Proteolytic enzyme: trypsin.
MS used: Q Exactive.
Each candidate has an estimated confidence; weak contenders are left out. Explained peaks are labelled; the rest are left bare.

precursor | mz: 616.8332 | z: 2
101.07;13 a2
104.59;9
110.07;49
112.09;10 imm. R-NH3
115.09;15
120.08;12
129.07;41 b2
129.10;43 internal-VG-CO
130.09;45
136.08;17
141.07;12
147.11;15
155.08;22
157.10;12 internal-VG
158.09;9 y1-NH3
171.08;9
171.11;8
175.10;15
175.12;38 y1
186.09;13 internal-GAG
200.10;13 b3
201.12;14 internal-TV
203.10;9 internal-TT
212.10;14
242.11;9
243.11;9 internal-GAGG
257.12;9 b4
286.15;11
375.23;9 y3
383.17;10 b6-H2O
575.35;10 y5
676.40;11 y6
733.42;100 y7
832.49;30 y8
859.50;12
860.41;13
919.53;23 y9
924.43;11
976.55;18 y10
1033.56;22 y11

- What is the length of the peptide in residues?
  Its length is 14 residues.

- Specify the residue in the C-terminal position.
  Arginine [R].

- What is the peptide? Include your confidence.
  AGAGGSVGTTVVTR, confident

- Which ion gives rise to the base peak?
  m/z 733.42 is due to y7, that is, the last 7 residues (GTTVVTR), charge 1+.

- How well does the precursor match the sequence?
  Error -0.2 ppm vs. calculated m/z 616.8333.

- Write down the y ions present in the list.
  y1, y3, y5, y6, y7, y8, y9, y10 and y11.

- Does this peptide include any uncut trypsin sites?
  None were missed.